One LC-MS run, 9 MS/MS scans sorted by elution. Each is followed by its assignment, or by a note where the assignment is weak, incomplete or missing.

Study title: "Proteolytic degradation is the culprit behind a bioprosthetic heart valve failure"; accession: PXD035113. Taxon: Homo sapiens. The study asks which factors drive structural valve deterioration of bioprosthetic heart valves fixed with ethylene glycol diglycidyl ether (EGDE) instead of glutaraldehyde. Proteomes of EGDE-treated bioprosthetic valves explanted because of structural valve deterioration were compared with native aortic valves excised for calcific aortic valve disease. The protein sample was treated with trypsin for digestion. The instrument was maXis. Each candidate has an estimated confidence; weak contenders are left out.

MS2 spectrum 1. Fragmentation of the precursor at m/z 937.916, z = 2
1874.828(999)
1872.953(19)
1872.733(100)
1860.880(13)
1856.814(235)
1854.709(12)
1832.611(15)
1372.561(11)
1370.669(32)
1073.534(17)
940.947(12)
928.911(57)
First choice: [+57.0215]-EGTC[+57.0215]PEAPTDEC[+57.0215]KPVK [very weak]; or E[+57.0215]GTC[+57.0215]PEAPTDEC[+57.0215]KPVK [very weak]
Ions assigned under the best match: 928.91 is precursor-H2O^2+ | 1073.53 is y9 | 1370.67 is y12 | 1874.83 is precursor

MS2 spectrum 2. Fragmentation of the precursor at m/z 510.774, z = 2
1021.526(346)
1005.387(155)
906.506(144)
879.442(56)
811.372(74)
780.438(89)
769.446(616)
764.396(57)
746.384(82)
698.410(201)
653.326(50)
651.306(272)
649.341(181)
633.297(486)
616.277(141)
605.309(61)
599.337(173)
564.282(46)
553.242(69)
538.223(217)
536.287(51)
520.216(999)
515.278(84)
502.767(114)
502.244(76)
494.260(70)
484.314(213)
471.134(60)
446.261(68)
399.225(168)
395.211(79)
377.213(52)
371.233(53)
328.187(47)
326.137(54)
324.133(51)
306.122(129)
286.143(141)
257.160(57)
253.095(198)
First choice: unassigned

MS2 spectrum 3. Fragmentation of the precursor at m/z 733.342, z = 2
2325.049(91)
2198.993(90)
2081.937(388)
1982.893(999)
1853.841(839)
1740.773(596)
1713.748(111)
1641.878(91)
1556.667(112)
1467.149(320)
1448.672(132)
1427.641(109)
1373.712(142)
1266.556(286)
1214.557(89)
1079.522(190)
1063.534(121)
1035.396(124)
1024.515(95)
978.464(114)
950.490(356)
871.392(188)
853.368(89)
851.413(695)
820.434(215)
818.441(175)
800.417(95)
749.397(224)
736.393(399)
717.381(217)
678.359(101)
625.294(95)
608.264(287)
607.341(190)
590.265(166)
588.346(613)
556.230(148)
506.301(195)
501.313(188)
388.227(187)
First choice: AEMADQAAAW[+31.9898]LTR [very weak]
Ions assigned: 678.36 is y5 | 749.40 is y6 | 820.43 is y7 | 1063.53 is y9

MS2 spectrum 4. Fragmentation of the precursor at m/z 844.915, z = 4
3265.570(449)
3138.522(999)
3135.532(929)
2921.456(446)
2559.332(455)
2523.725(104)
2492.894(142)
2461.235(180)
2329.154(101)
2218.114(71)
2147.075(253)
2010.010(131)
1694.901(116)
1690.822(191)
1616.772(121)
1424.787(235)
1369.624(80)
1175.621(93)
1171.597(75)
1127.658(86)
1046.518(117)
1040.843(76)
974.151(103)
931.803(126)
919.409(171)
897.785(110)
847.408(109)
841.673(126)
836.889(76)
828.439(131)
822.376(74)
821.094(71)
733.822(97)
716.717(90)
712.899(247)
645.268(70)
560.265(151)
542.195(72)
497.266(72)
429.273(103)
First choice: LESEET[-18.0106]M[+15.9949]VLEAHDAQGDVPVTVTVHDFPGKK [very weak]; or LES[-18.0106]EETM[+15.9949]VLEAHDAQGDVPVTVTVHDFPGKK [very weak]; or LESEE[-18.0106]TM[+15.9949]VLEAHDAQGDVPVTVTVHDFPGKK [very weak]; or LE[-18.0106]SEETM[+15.9949]VLEAHDAQGDVPVTVTVHDFPGKK [very weak]
Ions assigned under the best match: 712.90 is y13^2+ | 828.44 is y7 | 1424.79 is y13 | 2010.01 is y19 | 2147.08 is y20 | 2218.11 is y21 | 2329.15 is y22-H2O | 2559.33 is y24

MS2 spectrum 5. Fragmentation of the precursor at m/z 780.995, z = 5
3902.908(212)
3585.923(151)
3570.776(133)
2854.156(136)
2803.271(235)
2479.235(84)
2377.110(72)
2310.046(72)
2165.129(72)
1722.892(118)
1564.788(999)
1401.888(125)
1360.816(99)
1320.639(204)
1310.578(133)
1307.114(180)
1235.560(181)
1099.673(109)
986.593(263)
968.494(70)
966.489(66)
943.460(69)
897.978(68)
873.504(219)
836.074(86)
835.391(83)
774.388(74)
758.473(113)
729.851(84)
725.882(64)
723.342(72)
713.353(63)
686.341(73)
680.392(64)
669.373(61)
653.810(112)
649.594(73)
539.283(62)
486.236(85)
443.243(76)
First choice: SFVHLEPM[+15.9949]SHELPC[+57.0215]GHTQTVQAHYILNGGTLLGLK [very weak]; or SFVHLEP[+15.9949]MSHELPC[+57.0215]GHTQTVQAHYILNGGTLLGLK [very weak]
Ions assigned under the best match: 713.35 is b6 | 758.47 is y8 | 1310.58 is b11 | 2803.27 is b24

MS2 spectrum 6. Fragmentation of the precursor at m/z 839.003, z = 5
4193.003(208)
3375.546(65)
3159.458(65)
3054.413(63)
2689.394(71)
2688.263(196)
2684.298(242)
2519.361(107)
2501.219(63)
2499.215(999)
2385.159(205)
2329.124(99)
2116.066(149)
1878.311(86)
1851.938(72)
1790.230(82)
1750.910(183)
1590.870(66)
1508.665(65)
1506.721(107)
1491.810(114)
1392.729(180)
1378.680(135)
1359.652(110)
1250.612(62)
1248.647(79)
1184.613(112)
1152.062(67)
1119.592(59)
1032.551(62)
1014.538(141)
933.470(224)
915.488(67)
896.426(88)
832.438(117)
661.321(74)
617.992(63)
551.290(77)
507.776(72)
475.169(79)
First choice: YFAHSILTVSEEEWN[-17.0265]TGQTYTC[+57.0215]VVAHEALPNRVTER [very weak]; or YFAHSILTVSEEEWNTGQ[-17.0265]TYTC[+57.0215]VVAHEALPNRVTER [very weak]
Ions assigned under the best match: 475.17 is SEEE internal | 507.78 is b9-H2O^2+ | 551.29 is b10-H2O^2+ | 617.99 is y16^3+ | 832.44 is b7 | 915.49 is b8-H2O | 1014.54 is b9-H2O | 1032.55 is b9 | 1119.59 is b10 | 1248.65 is b11 | 1359.65 is b12-H2O | 1392.73 is y12 | 1491.81 is y13 | 1506.72 is b13 | 1590.87 is y14 | 1750.91 is y15 | 1851.94 is y16 | 2116.07 is y18 | 2385.16 is y21-NH3 | 2499.22 is y22 | 3054.41 is y26-H2O | 3159.46 is y27

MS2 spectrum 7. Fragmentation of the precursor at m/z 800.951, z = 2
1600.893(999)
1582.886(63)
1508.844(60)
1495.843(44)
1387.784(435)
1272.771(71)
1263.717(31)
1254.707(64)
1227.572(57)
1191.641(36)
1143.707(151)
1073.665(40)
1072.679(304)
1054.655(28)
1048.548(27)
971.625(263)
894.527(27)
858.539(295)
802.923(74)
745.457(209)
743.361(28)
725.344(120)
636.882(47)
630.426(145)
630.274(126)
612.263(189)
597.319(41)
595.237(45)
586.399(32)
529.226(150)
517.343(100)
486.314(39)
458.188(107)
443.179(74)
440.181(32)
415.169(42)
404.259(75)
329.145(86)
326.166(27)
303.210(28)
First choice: [+57.0215]-GVDEATIIDILTKR [moderate]
Ions assigned: 303.21 is y2 | 329.15 is b3 | 404.26 is y3 | 440.18 is b4-H2O | 458.19 is b4 | 486.31 is y8^2+ | 517.34 is y4 | 529.23 is b5 | 612.26 is b6-H2O | 630.27 is b6 | 630.43 is y5 | 636.88 is y11^2+ | 725.34 is b7-H2O | 743.36 is b7 | 745.46 is y6 | 858.54 is y7 | 971.63 is y8 | 1054.66 is y9-H2O | 1072.68 is y9 | 1143.71 is y10 | 1272.77 is y11 | 1387.78 is y12 | 1600.89 is precursor

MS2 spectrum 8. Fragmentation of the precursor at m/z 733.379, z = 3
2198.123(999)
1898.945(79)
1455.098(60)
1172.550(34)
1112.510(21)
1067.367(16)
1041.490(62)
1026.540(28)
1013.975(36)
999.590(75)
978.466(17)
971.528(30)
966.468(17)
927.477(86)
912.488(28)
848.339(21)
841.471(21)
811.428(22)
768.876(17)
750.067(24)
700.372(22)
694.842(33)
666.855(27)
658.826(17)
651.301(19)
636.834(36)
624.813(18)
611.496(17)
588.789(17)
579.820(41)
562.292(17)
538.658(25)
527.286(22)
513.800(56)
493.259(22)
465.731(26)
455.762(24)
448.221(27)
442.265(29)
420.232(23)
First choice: ATK[+57.0215]EQLKAVMDDFAAFVEK [very weak]; or [+57.0215]-ATKEQLKAVMDDFAAFVEK [very weak]; or ATKEQLK[+57.0215]AVMDDFAAFVEK [very weak]; or ATKE[+57.0215]QLKAVMDDFAAFVEK [very weak]
Ions assigned under the best match: 420.23 is b7-NH3^2+ | 513.80 is b9^2+ | 636.83 is b11^2+ | 811.43 is y7 | 1041.49 is y9 | 2198.12 is precursor

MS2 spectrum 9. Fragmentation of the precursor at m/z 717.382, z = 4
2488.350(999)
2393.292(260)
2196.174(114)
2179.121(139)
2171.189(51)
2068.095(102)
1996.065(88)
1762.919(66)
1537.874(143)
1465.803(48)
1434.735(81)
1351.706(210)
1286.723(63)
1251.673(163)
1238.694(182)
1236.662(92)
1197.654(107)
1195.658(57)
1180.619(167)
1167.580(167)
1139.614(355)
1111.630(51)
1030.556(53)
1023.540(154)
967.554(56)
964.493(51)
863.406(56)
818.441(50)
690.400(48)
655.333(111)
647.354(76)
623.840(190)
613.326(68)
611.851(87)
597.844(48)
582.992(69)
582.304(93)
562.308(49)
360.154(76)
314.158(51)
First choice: EFTPPVQAAYQK[+57.0215]VVAGVANALAHKYH [very weak]
Ions assigned: 360.15 is b3-H2O | 562.31 is y10^2+ | 582.30 is y11-NH3^2+ | 655.33 is y5 | 1139.61 is y21-NH3^2+ | 1180.62 is y11 | 1236.66 is y23-NH3^2+ | 1251.67 is y12 | 2068.10 is y19 | 2179.12 is y20-NH3 | 2196.17 is y20